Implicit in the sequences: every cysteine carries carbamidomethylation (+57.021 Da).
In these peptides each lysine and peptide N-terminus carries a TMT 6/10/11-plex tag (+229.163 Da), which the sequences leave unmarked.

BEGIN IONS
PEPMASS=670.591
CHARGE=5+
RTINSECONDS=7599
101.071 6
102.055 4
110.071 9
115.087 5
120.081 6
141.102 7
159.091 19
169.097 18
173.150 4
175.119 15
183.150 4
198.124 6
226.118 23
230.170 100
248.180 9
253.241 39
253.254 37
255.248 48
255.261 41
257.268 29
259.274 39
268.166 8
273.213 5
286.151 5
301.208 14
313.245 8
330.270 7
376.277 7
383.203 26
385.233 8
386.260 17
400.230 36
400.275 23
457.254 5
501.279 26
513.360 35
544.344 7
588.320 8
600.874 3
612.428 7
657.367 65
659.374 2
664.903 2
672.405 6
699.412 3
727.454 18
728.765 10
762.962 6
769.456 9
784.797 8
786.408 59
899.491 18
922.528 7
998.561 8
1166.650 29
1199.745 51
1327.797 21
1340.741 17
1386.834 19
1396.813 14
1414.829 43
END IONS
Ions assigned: 175.119 = y_1 | 400.230 = y_3 | 501.279 = y_4 | 657.367 = y_6 | 786.408 = y_7 | 899.491 = y_8 | 998.561 = y_9 | 1166.650 = y_11 | 301.208 = b_1 | 400.275 = b_2 | 513.360 = b_3 | 612.428 = b_4 | 727.454 = b_5 | 1199.745 = b_7 | 1327.797 = b_8 | 1414.829 = b_9 | 286.151 = y_2-NH3 | 383.203 = y_3-NH3 | 1396.813 = b_9-H2O | 273.213 = a_1 | 1386.834 = a_9 | 141.102 = internal-PA-CO | 169.097 = internal-PA | 198.124 = internal-PQ-CO | 226.118 = internal-PQ | 268.166 = internal-PAV | 544.344 = internal-WK | 588.320 = internal-DKD | 672.405 = internal-QWK | 769.456 = internal-PQWK | 101.071 = immonium Q | 102.055 = immonium E | 159.091 = immonium W | 230.170 = cleaved tag
Top candidate: AVLVDKDQSPQWKPAVIEGVTPQR
Assignment confidence: 99%
Formula: C143[13C]12H253N36[15N]3O42
Monoisotopic mass: 3347.9174 Da

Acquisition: Source species: Mytilus galloprovincialis. Conditions of this sample: material: oocytes; multiplexed conditions: seawater control, DMSO 1.5 M, ethylene glycol 1.5 M, each cryoprotectant with flash freezing or monitored slow freezing; fraction: 7. Proteins were cut into peptides with trypsin. Instrument: LTQ Orbitrap Elite.